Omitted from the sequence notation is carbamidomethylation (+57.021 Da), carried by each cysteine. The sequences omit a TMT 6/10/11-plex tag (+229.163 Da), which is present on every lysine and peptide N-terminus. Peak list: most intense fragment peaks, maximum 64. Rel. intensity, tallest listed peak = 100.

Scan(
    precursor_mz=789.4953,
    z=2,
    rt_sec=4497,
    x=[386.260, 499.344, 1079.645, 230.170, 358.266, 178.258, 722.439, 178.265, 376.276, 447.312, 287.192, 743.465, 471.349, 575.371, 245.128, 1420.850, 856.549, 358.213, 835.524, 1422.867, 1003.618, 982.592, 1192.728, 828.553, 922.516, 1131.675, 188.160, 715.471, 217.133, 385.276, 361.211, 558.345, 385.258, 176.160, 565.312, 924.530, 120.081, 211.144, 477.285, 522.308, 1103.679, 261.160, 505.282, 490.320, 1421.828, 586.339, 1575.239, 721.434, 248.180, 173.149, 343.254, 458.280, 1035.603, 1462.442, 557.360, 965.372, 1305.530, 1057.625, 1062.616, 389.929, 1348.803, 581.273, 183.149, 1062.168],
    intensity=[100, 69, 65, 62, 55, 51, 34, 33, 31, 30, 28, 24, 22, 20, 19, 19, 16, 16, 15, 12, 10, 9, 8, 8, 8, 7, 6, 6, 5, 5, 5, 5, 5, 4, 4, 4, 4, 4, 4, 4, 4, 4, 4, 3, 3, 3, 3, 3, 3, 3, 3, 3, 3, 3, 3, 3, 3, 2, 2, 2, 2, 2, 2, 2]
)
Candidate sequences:
1. GVIPFIFQAK (confident)
Modified residues: only the fixed ones | Calculated mass: 1576.9747 Da | Intensity explained: 76% | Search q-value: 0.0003 | Precursor neutral mass: 1576.976 Da
Peaks accounted for: 376.276 is y1 | 447.312 is y2 | 575.371 is y3 | 722.439 is y4 | 835.524 is y5 | 982.592 is y6 | 1079.645 is y7 | 1192.728 is y8 | 287.192 is b1 | 386.260 is b2 | 499.344 is b3 | 743.465 is b5 | 856.549 is b6 | 1003.618 is b7 | 1131.675 is b8 | 557.360 is y3-H2O | 558.345 is y3-NH3 | 1062.616 is y7-NH3 | 358.266 is a2 | 471.349 is a3 | 715.471 is a5 | 828.553 is a6 | 1103.679 is a8 | 183.149 is internal IP-CO | 211.144 is internal IP | 217.133 is internal PF-CO | 245.128 is internal PF | 261.160 is internal FI | 358.213 is internal IPF | 505.282 is internal PFIF | 120.081 is immonium F | 230.170 is intact tag

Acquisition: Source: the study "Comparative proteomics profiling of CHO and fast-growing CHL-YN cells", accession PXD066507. Organism: Cricetulus griseus. The sample: tmt channels: CHO-K1-IgG cells, CHL-YN-IgG cells, lung tissue (triplicates); fraction: 23. Proteolysis: trypsin. Mass spectrometer Orbitrap Fusion Lumos, fragmentation HCD.